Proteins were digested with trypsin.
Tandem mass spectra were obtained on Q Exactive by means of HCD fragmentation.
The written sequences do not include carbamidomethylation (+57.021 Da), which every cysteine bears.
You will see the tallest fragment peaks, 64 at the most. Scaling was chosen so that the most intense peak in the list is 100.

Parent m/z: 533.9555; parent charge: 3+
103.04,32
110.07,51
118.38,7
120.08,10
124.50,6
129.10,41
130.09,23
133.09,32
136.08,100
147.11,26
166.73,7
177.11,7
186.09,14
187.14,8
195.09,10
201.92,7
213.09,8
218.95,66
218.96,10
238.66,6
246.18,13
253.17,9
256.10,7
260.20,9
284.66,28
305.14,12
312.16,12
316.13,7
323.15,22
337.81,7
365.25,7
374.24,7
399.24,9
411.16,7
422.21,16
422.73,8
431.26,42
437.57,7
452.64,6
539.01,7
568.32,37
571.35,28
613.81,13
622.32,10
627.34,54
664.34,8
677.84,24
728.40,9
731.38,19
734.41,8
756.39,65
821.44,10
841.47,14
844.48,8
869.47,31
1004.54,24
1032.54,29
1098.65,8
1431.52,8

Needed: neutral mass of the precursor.
Subtract 1.00728 from the m/z and multiply the result by 3: 1598.845 Da.

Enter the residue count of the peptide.
Peptide length = 13 residues.

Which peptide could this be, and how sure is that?
LREIDELYHGQVK
Posterior probability: 0.99
Next best: nothing close

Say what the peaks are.
| m/z | ion |
|---|---|
| 110.07 | Imm-H |
| 129.10 | y1-H2O |
| 130.09 | y1-NH3 |
| 136.08 | Imm-Y |
| 147.11 | y1 |
| 186.09 | internal-GQ |
| 195.09 | internal-HG |
| 246.18 | y2 |
| 253.17 | b2-NH3 |
| 284.66 | y5 2+ |
| 323.15 | internal-HGQ |
| 374.24 | y3 |
| 399.24 | b3 |
| 422.21 | internal-HGQV |
| 422.73 | y7 2+ |
| 431.26 | y4 |
| 568.32 | y5 |
| 613.81 | b10 2+ |
| 627.34 | b5 |
| 677.84 | b11 2+ |
| 728.40 | a6 |
| 731.38 | y6 |
| 756.39 | b6 |
| 841.47 | a7 |
| 869.47 | b7 |
| 1004.54 | a8 |
| 1032.54 | b8 |

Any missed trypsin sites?
The count is 1, after R2.

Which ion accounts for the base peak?
The signal at m/z 136.08 corresponds to Imm-Y, namely the immonium ion of tyrosine.

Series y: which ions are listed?
y1, y2, y3, y4, y5, y6 and y7.

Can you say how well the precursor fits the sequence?
Theory gives m/z 533.9545; the error is then +1.9 ppm.